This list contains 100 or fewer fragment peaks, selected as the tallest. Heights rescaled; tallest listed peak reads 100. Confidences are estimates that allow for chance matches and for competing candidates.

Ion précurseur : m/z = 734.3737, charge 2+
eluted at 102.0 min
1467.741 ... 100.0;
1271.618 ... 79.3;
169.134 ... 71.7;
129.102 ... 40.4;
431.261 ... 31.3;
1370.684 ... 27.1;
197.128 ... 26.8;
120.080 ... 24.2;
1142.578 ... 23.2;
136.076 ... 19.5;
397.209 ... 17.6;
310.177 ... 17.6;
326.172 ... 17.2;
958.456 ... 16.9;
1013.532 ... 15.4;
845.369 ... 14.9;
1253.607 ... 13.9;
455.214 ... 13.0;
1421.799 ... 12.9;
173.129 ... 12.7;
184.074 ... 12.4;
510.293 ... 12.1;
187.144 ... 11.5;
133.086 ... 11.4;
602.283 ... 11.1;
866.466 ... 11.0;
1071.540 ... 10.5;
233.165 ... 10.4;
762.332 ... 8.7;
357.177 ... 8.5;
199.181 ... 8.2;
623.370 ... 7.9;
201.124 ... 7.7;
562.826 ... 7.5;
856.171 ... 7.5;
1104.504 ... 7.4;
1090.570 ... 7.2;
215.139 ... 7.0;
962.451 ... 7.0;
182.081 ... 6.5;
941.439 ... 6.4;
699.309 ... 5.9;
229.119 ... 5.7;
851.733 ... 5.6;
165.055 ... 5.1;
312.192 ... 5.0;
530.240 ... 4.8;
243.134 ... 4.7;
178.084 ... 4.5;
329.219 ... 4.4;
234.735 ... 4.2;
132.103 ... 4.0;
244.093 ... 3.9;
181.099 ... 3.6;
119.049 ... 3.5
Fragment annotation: 182.081 -> y1 +Y, 310.177 -> y2 +K, 397.209 -> y3 +S, 510.293 -> y4 +L, 866.466 -> y7 +NEL, 1013.532 -> y8 +F, 1142.578 -> y9 +E, 1271.618 -> y10 +E, 1370.684 -> y11 +V, 197.128 -> b2 +PV, 326.172 -> b3 +E, 455.214 -> b4 +E, 602.283 -> b5 +F, 845.369 -> b7 +NE, 958.456 -> b8 +L, 1071.540 -> b9 +L, 1253.607 -> y10-H2O, 169.134 -> a2, 1467.741 -> p, 173.129 -> int LS-CO, 201.124 -> int LS, 215.139 -> int EL-CO, 229.119 -> int VE, 243.134 -> int EL, 244.093 -> int NE, 329.219 -> int LSK, 357.177 -> int NEL, 120.080 -> immonium F, 136.076 -> immonium Y
Rank 1: PVEEFNELLSKY
P(correct): 99%
Molecular formula: C68H102N14O22
Calculated monoisotopic mass: 1466.7293 Da
Precursor mass error: +2.4 ppm
Intensity explained: 71%
Bond coverage: 10 of 11
Species: Homo sapiens
Order not shown by the fragments: N6-E7

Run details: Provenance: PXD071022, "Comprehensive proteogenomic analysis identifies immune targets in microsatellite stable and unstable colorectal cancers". Sample species: Homo sapiens. Keep in mind that nobody digested this sample with a protease before measuring it. Acquisition was done on Orbitrap Ascend.